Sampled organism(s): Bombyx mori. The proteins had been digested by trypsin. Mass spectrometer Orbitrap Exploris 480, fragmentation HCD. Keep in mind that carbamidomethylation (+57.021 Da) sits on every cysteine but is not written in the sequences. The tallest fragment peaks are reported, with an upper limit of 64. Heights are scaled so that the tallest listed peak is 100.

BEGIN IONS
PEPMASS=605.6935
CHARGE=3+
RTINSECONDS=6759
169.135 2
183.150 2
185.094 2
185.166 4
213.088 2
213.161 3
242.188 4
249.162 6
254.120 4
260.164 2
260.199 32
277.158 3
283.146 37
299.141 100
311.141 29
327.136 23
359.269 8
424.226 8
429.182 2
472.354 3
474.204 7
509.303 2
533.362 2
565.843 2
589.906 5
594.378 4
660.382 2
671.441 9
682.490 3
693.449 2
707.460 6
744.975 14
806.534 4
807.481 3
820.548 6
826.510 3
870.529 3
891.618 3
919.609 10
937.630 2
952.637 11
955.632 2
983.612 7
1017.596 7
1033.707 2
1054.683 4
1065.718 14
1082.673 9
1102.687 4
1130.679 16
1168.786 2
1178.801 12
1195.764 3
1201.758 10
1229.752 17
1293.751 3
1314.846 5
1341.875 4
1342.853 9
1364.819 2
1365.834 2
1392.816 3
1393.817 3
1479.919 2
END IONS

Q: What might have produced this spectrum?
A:
  YYFYLINRPILVLK [99%]

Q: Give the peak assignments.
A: 260.199 y2; 359.269 y3; 472.354 y4; 682.490 y6; 952.637 y8; 1065.718 y9; 533.362 y9++; 1178.801 y10; 589.906 y10++; 1341.875 y11; 671.441 y11++; 744.975 y12++; 826.510 y13++; 327.136 b2; 474.204 b3; 242.188 y2-H2O; 299.141 a2; 185.166 int(LV-CO); 213.161 int(LV); 249.162 int(YL-CO); 277.158 int(YL); 283.146 int(YF-CO); 311.141 int(YF); 424.226 int(FYL)

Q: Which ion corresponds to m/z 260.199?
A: m/z 260.199 = y2; the last 2 residues (LK), charge 1+.